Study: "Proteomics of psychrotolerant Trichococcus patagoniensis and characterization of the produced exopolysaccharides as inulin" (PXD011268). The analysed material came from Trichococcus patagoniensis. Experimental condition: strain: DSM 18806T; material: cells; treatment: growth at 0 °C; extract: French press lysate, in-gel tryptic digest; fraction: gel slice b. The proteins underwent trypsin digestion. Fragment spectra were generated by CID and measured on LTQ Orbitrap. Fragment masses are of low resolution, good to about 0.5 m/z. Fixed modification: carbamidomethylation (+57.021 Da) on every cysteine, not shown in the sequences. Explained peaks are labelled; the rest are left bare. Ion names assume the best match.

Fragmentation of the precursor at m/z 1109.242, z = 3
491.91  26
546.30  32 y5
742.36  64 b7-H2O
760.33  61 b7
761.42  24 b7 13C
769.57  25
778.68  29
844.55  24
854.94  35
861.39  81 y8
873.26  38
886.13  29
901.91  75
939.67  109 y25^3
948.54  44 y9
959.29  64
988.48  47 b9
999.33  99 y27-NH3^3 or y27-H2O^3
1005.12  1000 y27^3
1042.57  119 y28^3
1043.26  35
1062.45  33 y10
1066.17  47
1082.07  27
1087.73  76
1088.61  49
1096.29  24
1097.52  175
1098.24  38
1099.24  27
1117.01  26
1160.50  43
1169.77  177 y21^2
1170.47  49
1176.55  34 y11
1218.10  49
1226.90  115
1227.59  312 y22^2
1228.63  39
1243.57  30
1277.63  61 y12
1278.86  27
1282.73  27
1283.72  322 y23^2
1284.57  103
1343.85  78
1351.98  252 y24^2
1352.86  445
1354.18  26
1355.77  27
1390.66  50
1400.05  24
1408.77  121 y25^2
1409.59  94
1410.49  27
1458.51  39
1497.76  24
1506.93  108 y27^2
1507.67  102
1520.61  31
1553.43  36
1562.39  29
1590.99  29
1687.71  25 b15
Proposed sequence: EALPVLHIDEPTLQMTFLTNNSPFAGREGK 99%
Modifications: none
Formula: C148H233N39O46S
Calculated monoisotopic mass: 3324.6813 Da
Intensity explained: 56%
Taxon: Trichococcus patagoniensis
Observed mass: 3324.704 Da
Residues the ladder does not order: E1-A2, P4-V5, E10-M15, T16-L18, P23-A25, G26-K30